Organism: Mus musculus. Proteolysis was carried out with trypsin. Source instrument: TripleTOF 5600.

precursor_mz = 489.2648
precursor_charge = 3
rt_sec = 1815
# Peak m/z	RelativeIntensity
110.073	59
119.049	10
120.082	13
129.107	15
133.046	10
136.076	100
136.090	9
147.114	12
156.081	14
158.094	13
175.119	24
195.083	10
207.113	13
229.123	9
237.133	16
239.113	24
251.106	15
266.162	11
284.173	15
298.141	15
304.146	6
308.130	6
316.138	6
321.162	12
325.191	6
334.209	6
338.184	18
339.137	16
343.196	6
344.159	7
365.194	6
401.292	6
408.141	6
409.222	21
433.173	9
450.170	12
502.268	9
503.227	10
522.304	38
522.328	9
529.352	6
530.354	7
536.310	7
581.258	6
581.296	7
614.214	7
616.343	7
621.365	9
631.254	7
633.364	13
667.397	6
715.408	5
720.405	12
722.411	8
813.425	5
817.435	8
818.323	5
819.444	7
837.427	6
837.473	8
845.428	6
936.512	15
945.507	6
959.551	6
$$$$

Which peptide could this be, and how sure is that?
YKTHVDTVLAYR
Certainty: 0.99
Other contenders: none found

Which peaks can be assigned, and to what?
110.073 immonium H; 136.076 immonium Y; 158.094 y1-17; 175.119 y1; 237.133 int HV; 239.113 int TH; 321.162 y2-17; 338.184 y2; 409.222 y3; 522.304 y4; 621.365 y5; 722.411 y6; 819.444 y7-18; 845.428 b7; 936.512 y8

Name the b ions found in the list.
b7.

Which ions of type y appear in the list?
y1, y2, y3, y4, y5, y6 and y8.

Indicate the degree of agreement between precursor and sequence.
Since the calculated m/z is 489.2648, the error works out to 0.0 ppm.

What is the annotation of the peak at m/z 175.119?
m/z 175.119: y1, the last residue (R), charge 1+.